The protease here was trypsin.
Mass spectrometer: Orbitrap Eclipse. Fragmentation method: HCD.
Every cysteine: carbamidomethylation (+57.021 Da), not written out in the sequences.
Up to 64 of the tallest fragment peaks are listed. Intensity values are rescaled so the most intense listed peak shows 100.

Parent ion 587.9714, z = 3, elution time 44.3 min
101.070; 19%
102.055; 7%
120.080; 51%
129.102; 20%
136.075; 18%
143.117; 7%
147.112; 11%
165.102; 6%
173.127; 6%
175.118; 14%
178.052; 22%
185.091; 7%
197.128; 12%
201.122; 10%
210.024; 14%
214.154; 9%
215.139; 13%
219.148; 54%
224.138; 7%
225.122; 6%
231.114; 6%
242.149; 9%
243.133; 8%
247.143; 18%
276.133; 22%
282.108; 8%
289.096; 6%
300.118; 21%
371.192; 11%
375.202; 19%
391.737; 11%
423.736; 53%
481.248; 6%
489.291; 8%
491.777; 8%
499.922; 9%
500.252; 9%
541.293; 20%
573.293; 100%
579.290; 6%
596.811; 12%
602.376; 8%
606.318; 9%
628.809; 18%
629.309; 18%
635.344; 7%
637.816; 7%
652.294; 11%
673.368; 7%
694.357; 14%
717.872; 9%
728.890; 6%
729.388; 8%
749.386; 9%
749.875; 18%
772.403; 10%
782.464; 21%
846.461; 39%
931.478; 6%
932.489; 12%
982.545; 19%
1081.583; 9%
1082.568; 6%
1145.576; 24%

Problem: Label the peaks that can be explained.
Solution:
- 147.11: y(1) +K
- 489.29: y(3) +WR
- 602.38: y(4) +L
- 846.46: y(6) +PM(ox)
- 423.74: y(6)(2+)
- 481.25: y(7)(2+) +D
- 1145.58: y(9) +PS
- 573.29: y(9)(2+)
- 637.82: y(10)(2+) +E
- 694.36: y(11)(2+) +L
- 247.14: b(2) +VF
- 375.20: b(3) +Q
- 129.10: y(1)-H2O
- 782.46: y(6)-CH4SO
- 391.74: y(6)-CH4SO(2+)
- 1081.58: y(9)-CH4SO
- 541.29: y(9)-CH4SO(2+)
- 628.81: y(10)-H2O(2+)
- 749.39: y(12)-H2O(2+)
- 749.88: y(12)-NH3(2+)
- 219.15: a(2)
- 185.09: internal PS
- 214.15: internal QL-CO
- 215.14: internal LE-CO
- 225.12: internal LE-H2O
- 242.15: internal QL
- 243.13: internal LE
- 276.13: internal FQ
- 282.11: internal PSD-H2O
- 300.12: internal PSD
- 371.19: internal QLE
- 101.07: immonium Q
- 102.06: immonium E
- 120.08: immonium F
- 629.31: y(10)-H2O(2+) isotope

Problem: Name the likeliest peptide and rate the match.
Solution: VFQLEPSDPM(ox)LWRK (prob. 0.99)

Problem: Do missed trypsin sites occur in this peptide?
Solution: 1, after R13.

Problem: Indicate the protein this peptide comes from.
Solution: Mitogen-activated protein kinase kinase kinase 1 (Map3k1, P53349), residues 360 to 373.

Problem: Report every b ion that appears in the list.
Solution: b2 and b3.